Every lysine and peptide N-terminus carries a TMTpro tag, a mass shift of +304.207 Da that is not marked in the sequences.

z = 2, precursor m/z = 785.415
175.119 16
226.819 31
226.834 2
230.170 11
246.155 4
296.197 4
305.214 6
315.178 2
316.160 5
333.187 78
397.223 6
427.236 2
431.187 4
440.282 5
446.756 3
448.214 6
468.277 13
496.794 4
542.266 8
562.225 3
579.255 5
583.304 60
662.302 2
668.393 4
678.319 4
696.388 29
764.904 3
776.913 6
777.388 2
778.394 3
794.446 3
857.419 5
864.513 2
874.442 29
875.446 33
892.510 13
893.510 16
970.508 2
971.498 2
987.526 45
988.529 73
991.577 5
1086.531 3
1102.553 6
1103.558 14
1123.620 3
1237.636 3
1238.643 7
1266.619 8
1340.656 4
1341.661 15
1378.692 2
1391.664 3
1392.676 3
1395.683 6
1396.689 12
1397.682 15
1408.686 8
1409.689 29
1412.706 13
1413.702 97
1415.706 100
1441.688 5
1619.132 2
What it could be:
#1 YDIPVVMDSAR	high
Mods: only the fixed ones
Molecular formula: C63[13C]7H113N15[15N]2O21S
Monoisotopic mass: 1568.8193 Da
Explained intensity: 44%
Bond coverage: 10 of 10
Neutral mass: 1568.815 Da
Peaks accounted for:
mz,ion
175.12,y1
246.16,y2
296.20,PVV internal
305.21,whole tag
315.18,y3-H2O
316.16,y3-NH3
333.19,y3
427.24,PVVM internal
431.19,y4-NH3
440.28,a1
448.21,y4
468.28,b1
542.27,PVVMD internal
562.23,y5-NH3
579.26,y5
583.30,b2
668.39,a3
678.32,y6
696.39,b3
777.39,y7
857.42,y8-NH3
864.51,a5
874.44,y8
875.45,y8 13C
892.51,b5
970.51,y9-NH3
987.53,y9
991.58,b6
1102.55,y10
1237.64,b8

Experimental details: Digestion of the proteins employed trypsin. These spectra were measured on Orbitrap Fusion Lumos.